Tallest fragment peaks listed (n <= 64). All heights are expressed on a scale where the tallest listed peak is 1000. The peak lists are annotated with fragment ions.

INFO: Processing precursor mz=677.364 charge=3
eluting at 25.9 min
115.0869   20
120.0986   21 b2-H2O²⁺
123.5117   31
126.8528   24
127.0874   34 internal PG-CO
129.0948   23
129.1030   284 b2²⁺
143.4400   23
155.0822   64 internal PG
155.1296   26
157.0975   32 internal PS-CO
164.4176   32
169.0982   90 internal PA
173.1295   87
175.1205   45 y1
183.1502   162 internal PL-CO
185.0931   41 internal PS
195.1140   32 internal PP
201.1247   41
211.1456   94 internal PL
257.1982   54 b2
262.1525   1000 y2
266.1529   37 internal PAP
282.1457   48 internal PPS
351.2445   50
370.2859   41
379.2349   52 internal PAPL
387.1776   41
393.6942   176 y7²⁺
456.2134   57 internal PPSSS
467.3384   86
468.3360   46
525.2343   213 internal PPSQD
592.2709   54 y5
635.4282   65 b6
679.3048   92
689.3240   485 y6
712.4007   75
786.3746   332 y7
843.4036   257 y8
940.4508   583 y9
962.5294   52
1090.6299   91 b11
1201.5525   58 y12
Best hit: KKPAPLPPSSSPGPPSQDSR, firm, 99%
Modifications: none
Formula: C88H144N26O29
Matched intensity: 85%
Protein's organism: Homo sapiens
Measured neutral mass: 2029.070 Da

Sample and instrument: The sample was prepared from Homo sapiens. Protein digestion was performed with trypsin. Peptides were fragmented with HCD.